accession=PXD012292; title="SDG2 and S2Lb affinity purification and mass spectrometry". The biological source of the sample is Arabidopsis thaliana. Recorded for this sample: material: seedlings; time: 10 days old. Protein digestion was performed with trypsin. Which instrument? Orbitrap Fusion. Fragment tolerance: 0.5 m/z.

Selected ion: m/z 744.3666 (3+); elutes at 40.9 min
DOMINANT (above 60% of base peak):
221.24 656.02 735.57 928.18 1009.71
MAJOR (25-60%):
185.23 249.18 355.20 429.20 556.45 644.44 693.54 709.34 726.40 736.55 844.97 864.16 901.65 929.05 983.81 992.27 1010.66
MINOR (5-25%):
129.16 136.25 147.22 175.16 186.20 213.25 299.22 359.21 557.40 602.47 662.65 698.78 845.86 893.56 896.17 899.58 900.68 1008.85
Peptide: TFQGAETTM(+15.99)QNLTVHPNIGR 99%
Molecular formula: C94H151N29O32S
Calculated monoisotopic mass: 2230.0801 Da
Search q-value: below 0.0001
Precursor neutral mass: 2230.078 Da
Residues whose order the peaks leave open: T1-F2, E6-T7, M9-L12, T13-V14, P16-G19
Assignments: 175.16 [y1], 556.45 [y5], 693.54 [y6], 893.56 [y8], 698.78 [y12(2+)], 864.16 [y15(2+)], 899.58 [y16(2+)], 928.18 [y17(2+)], 992.27 [y18(2+)], 249.18 [b2], 735.57 [b7], 359.21 [b3-H2O], 221.24 [a2], 557.40 [y5 M+1], 736.55 [b7 M+1]